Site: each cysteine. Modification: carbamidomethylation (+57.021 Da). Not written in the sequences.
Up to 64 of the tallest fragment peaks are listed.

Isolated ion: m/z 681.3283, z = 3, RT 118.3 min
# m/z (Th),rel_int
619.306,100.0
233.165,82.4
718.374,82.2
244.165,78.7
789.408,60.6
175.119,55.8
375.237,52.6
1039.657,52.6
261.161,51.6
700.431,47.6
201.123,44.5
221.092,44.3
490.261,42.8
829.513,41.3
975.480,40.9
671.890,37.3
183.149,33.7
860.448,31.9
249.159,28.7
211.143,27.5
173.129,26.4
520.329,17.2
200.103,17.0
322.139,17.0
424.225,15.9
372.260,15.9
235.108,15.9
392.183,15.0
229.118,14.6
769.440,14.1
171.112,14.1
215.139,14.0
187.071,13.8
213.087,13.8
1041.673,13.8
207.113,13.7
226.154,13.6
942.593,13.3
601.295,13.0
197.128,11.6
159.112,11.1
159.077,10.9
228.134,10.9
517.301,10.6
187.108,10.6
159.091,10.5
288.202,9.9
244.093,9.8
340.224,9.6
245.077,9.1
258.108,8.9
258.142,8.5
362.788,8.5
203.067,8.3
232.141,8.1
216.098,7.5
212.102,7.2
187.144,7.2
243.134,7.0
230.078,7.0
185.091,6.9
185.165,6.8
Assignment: FIYLDSEAQDAAVEDSIR
Conf.: 0.99
Elemental formula: C89H136N22O33
Monoisotopic mass: 2040.9640 Da
Precursor mass error: -0.5 ppm
Bonds covered: 11 of 17
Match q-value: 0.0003
Protein: Solute-binding protein family 5 domain-containing protein (THAPSDRAFT_bd938, B8LEL7)
Location: 40-57
Peak labels:
159.077 internal DA-CO
171.112 internal AV
173.129 internal SI-CO
175.119 y1
187.071 internal DA
200.103 internal AQ
201.123 internal SI
203.067 internal DS
216.098 internal QD-CO
229.118 internal LD
233.165 a2
244.093 internal QD
245.077 internal ED
258.108 internal DAA
261.161 b2
288.202 y2
375.237 y3
392.183 internal YLD
424.225 b3
490.261 y4
601.295 y5-H2O
619.306 y5
718.374 y6
789.408 y7
860.448 y8
975.480 y9

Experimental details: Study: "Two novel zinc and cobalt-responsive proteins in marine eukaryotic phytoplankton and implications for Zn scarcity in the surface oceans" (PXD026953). Sample details: organism: Thalassiosira pseudonana; strain: CCMP1335; material: whole cells; treatment: cobalt added (no zinc); time: log phase; medium: EDTA-buffered trace metal seawater medium. The peptides result from digestion with trypsin. Mass spectrometer: Q Exactive.